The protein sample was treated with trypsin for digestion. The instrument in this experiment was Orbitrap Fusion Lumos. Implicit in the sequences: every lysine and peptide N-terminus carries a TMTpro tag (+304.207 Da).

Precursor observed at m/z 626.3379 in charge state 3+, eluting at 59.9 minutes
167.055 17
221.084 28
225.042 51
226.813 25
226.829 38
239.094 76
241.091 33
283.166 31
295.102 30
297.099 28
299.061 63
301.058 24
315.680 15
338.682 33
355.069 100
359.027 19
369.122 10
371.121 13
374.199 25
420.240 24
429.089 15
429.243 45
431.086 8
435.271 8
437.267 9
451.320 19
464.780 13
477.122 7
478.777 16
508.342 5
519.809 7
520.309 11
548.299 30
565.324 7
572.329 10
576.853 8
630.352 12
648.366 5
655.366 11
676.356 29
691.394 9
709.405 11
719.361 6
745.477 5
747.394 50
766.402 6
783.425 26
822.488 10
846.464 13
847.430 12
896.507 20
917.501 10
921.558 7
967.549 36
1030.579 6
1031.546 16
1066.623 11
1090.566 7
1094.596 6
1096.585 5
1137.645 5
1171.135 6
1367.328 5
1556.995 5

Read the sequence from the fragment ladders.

The neutral mass calculated from the precursor m/z 626.3379 and charge 3+ is 1875.992 Da.

From a start of water plus a proton (19.018), the y ions read from the C-terminal end:
y(n) 435.271: +416.253 = a stretch that the mass alone does not identify
y(n) 572.329: +137.058 = H
y(n) 719.361: +147.032 = M(+15.99)
y(n) 847.430: +128.069 = Q
y(n) 1031.546: +184.116 = possibly A + L/I
Interval from the last y ion to the full peptide (MH+): 845.45 = a stretch that the mass alone does not identify

The b series goes from the N-terminus, and its starting value is a proton (1.007):
b1 420.240: +419.233 = D with the terminal +304.21
b2 548.299: +128.059 = Q
b3 676.356: +128.057 = Q
b4 747.394: +71.038 = A
b5 846.464: +99.070 = V
b6 917.501: +71.037 = A
b7 1030.579: +113.078 = L/I

These steps get as far as DQQAVALQM(ox)H[416.253], leaving the gaps open. L stands for leucine or isoleucine, which have the same mass.

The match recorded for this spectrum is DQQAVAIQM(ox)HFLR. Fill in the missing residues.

416.253 = FLR (calculated 416.254)
The whole peptide comes to 1875.995 Da, against 1875.992 measured.

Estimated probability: 0.99
Fragment matches: y3 (435.271) | y4 (572.329) | y5 (719.361) | y6 (847.430) | y8 (1031.546) | b1 (420.240) | b2 (548.299) | b3 (676.356) | b4 (747.394) | b5 (846.464) | b6 (917.501) | b7 (1030.579) | y5-CH4SO (655.366) | y6-CH4SO (783.425) | y7-CH4SO (896.507) | y8-CH4SO (967.549) | y10-CH4SO (1137.645) | a2 (520.309) | a3 (648.366)
Further peaks fit a co-eluting peptide: TSHINVVLEEK, charge 3, m/z 626.37; its peaks: y1 (451.320) | b3 (630.352) | y3 (709.405) | y4 (822.488) | y5 (921.558)